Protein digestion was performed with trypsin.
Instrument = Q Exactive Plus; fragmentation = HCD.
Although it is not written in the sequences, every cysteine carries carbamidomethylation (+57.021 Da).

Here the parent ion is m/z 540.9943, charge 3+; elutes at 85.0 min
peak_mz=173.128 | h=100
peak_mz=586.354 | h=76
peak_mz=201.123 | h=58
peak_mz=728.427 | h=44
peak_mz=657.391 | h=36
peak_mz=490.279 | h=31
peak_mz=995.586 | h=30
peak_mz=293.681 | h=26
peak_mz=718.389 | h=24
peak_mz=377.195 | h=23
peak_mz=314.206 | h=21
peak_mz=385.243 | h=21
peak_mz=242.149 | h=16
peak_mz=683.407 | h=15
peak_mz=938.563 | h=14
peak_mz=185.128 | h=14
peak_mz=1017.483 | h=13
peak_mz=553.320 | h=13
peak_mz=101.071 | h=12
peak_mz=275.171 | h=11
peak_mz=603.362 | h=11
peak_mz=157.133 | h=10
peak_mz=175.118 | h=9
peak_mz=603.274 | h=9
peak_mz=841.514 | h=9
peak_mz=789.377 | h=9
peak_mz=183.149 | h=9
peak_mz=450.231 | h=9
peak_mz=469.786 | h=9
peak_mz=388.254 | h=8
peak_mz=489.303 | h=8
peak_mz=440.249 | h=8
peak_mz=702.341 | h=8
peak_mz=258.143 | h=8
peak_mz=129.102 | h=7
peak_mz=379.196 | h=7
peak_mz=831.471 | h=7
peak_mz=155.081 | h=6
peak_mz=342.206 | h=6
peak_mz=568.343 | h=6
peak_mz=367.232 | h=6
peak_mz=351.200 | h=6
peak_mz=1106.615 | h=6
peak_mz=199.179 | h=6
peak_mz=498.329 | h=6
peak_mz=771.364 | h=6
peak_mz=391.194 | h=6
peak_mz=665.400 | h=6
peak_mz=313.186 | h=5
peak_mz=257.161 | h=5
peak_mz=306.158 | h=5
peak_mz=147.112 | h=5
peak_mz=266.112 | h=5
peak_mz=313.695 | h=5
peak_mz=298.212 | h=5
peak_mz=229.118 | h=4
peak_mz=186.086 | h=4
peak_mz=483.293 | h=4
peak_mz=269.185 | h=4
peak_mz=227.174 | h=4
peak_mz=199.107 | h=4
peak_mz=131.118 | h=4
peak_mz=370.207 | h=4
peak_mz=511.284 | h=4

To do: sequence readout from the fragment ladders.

The uncharged mass of the precursor at m/z 540.9943 (3+) is 1619.961 Da.

y series, read from the C-terminus, beginning at water plus a proton (19.018):
y1 147.112: +128.094 = K
y2 275.171: +128.059 = Q
y3 388.254: +113.083 = L/I
y4 489.303: +101.049 = T
y5 586.354: +97.051 = P
y6 657.391: +71.037 = A
y7 728.427: +71.036 = A
y8 841.514: +113.087 = L/I
y9 938.563: +97.049 = P
y10 995.586: +57.023 = G
Step from the final y ion to the whole peptide (MH+): 625.38 = a stretch of undetermined residues

Reading from the N-terminal end, the b series starts at a proton (1.007):
b2 201.123: +200.116 = a gap that may be L/I + S, or T + V (this step gives no order)
b3 314.206: +113.083 = L/I
b4 385.243: +71.037 = A
b5 498.329: +113.086 = L/I
b7 683.407: +185.078 = a gap that may be A + N, or G + Q (this step gives no order)

From b 498.329, y 995.586 and the neutral mass: 128.06 = Q

So far the sequence reads <200.116>LALQGPLAAPTLQK, with masses in place of the unread parts. L is written for L/I.

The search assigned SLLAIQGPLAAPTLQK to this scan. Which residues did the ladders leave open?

SL weighs 200.116, for the gap of 200.116.
Its calculated mass is 1619.961 Da, and the precursor gives 1619.961.

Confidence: firm, 99%
Explained peaks: {"101.071": "immonium Q", "129.102": "y1-18", "147.112": "y1", "155.081": "internal GP", "157.133": "internal LA-28", "173.128": "a2", "185.128": "internal LA", "186.086": "internal QG", "199.107": "internal PT", "199.179": "internal LL-28", "201.123": "b2", "227.174": "internal LL", "242.149": "internal IQ", "257.161": "y2-18", "258.143": "y2-17", "275.171": "y2", "293.681": "y5^2+", "298.212": "internal LLA", "313.186": "internal AIQ", "314.206": "b3", "367.232": "b4-18", "370.207": "internal AIQG", "385.243": "b4", "388.254": "y3", "440.249": "internal PTLQ", "469.786": "y9^2+", "489.303": "y4", "498.329": "b5", "553.320": "y11-18^2+", "568.343": "y5-18", "586.354": "y5", "657.391": "y6", "665.400": "b7-18", "683.407": "b7", "728.427": "y7", "841.514": "y8", "938.563": "y9", "995.586": "y10", "1106.615": "y11-17"}
Probably co-isolated: KFDPDVSLDIIAMR (3+), giving y1 175.118, y2 306.158, y3 377.195, b3 391.194, y4 490.279, b5 603.274, y5 603.362, b6 702.341, y6 718.389, b7 789.377, y7 831.471, b9 1017.483